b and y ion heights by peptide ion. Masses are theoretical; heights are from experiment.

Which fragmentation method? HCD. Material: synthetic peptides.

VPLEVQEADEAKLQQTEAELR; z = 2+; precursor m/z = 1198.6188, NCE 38
175.119|16 "y1"
197.128|30 "b2"
288.203|29 "y2"
310.213|15 "b3"
417.246|3 "y3"
439.255|100 "b4"
488.283|23 "y4"
538.324|20 "b5"
617.325|7 "y5"
666.382|9 "b6"
718.373|17 "y6"
795.425|8 "b7"
846.432|19 "y7"
866.462|2 "b8"
974.490|31 "y8"
979.495|3 "y17++"
981.489|2 "b9"
1044.016|2 "y18++"
1087.574|42 "y9"
1149.085|7 "y20++"
1215.669|22 "y10"
1286.706|27 "y11"
1415.749|21 "y12"
1530.776|16 "y13"
1601.813|16 "y14"
1730.856|7 "y15"

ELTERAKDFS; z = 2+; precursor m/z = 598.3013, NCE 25
243.134|20 "b2"
253.118|40 "y2"
472.246|40 "b8++"
477.238|20 "y8++"
533.780|40 "y9++"
545.780|100 "b9++"
828.457|60 "b7"
943.484|60 "b8"
953.469|80 "y8"

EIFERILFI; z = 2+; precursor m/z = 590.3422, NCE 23
132.102|67 "y1"
243.134|25 "b2"
279.170|100 "y2"
394.719|10 "b6++"
451.261|10 "b7++"
469.279|9 "y7++"
524.795|13 "b8++"
661.440|9 "y5"
788.430|23 "b6"
790.482|19 "y6"
901.514|83 "b7"
937.551|79 "y7"
1048.583|22 "b8"

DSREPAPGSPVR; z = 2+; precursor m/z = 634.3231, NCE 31
175.119|9 "y1"
488.210|5 "b4"
576.810|100 "y11++"
612.346|5 "y6"
780.436|18 "y8"

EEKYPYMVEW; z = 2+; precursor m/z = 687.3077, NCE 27
205.097|100 "y1"
259.092|7 "b2"
334.140|37 "y2"
387.187|7 "b3"
433.208|12 "y3"
471.207|10 "b7++"
520.742|7 "b8++"
550.251|27 "b4"
564.249|3 "y4"
585.263|2 "b9++"
647.304|3 "b5"
727.312|2 "y5"
810.367|13 "b6"
824.365|17 "y6"
941.407|37 "b7"
987.428|8 "y7"
1040.476|45 "b8"
1115.523|12 "y8"
1169.518|47 "b9"

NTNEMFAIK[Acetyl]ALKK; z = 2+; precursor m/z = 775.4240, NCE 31
147.113|12 "y1"
216.098|70 "b2"
275.208|18 "y2"
330.141|9 "b3"
388.292|13 "y3"
459.183|48 "b4"
459.329|27 "y4"
546.336|4 "y9++"
590.224|8 "b5"
610.857|3 "y10++"
629.434|44 "y5"
667.879|22 "y11++"
718.403|12 "y12++"
742.519|40 "y6"
813.556|71 "y7"
960.624|100 "y8"
1091.665|73 "y9"
1220.707|38 "y10"
1334.750|49 "y11"

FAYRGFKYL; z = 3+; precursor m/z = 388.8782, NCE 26
132.102|9 "y1"
219.113|7 "b2"
295.165|26 "y2"
392.229|1 "y6++"
423.260|2 "y3"
435.735|3 "b7++"
473.761|49 "y7++"
509.279|100 "y8++"
517.266|3 "b8++"
595.299|10 "b5"
742.367|2 "b6"
783.451|1 "y6"
870.462|4 "b7"

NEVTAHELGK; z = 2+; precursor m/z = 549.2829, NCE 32
147.113|8 "y1"
204.134|19 "y2"
244.093|94 "b2"
292.164|1 "y5++"
317.218|14 "y3"
327.682|2 "y6++"
343.161|32 "b3"
378.206|9 "y7++"
427.740|19 "y8++"
444.209|3 "b4"
446.261|15 "y4"
492.261|9 "y9++"
583.320|27 "y5"
652.305|4 "b6"
654.357|29 "y6"
755.405|100 "y7"
781.348|8 "b7"
854.473|74 "y8"
894.432|6 "b8"
951.453|3 "b9"
983.516|5 "y9"

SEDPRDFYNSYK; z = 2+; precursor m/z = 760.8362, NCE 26
147.113|2 "y1"
310.176|2 "y2"
397.208|1 "y3"
595.285|100 "y9++"
652.799|2 "y10++"
700.290|1 "b6"
821.383|1 "y6"
1124.464|1 "b9"
1211.496|2 "b10"
1374.560|2 "b11"

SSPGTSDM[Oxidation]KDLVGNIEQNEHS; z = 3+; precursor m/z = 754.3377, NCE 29
175.071|26 "b2"
243.109|33 "y2"
329.146|3 "b4"
372.151|12 "y3"
428.693|9 "y7++"
430.193|3 "b5"
485.715|5 "y8++"
486.194|23 "y4"
511.708|3 "b10++"
514.226|5 "y9++"
563.760|6 "y10++"
568.250|6 "b11++"
614.253|35 "y5"
617.785|3 "b12++"
646.295|5 "b13++"
703.317|3 "b14++"
741.863|3 "y13++"
743.295|100 "y6"
759.859|3 "b15++"
815.380|9 "y14++"
856.380|27 "y7"
872.894|3 "y15++"
916.410|11 "y16++"
966.934|11 "y17++"
970.422|20 "y8"
995.445|21 "y18++"
1022.410|5 "b10"
1027.444|80 "y9"
1043.971|27 "y19++"
1126.512|14 "y10"
1135.494|9 "b11"
1234.562|5 "b12"
1239.596|3 "y11"
1354.623|5 "y12"